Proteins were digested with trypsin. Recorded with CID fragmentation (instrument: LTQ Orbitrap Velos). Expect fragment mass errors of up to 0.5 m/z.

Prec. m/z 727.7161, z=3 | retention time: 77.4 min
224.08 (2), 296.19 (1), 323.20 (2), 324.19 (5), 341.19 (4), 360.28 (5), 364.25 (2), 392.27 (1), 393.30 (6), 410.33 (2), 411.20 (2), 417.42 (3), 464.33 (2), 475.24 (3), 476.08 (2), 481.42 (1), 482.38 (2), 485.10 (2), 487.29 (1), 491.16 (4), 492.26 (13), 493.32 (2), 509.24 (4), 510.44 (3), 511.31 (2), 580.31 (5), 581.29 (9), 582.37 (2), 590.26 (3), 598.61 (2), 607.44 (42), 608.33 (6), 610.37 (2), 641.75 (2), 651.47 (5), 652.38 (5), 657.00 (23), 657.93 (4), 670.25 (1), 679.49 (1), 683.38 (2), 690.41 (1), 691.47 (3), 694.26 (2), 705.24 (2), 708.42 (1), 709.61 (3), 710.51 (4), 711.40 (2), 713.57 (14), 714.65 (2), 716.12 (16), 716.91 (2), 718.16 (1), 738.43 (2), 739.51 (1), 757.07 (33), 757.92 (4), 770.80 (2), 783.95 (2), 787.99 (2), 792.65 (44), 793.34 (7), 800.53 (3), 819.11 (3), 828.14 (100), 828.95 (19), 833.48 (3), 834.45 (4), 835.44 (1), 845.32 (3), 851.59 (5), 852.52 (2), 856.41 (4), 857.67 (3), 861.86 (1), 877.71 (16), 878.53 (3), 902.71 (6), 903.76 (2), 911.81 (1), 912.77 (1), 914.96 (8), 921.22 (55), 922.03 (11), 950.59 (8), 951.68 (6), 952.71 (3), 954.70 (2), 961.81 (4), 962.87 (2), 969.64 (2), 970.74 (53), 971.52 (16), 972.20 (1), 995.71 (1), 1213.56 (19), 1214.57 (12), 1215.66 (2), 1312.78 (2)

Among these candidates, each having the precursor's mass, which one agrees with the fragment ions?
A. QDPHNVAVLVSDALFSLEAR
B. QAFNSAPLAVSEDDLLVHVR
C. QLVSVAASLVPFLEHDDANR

Candidate C: QLVSVAASLVPFLEHDDANR. Number of matched b and y ions: 13 for A, 8 for B and 21 for C.

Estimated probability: 99%
Peaks accounted for: 323.20 b3-H2O | 324.19 b3-NH3 | 341.19 b3 | 360.28 y3 | 410.33 b4-H2O | 475.24 y4 | 509.24 b5-H2O | 580.31 b6-H2O | 581.29 b6-NH3 | 582.37 b6-NH3+i | 590.26 y5 | 607.44 y10^2 | 651.47 b7-H2O | 657.00 y11^2 | 713.57 y12^2 | 738.43 b8-H2O | 739.51 b8-H2O+i | 757.07 y13^2 | 792.65 y14^2 | 828.14 y15^2 | 851.59 b9-H2O | 856.41 y7 | 877.71 y16^2 | 921.22 y17^2 | 950.59 b10-H2O | 951.68 b10-H2O+i | 970.74 y18^2 | 1213.56 y10 | 1214.57 y10+i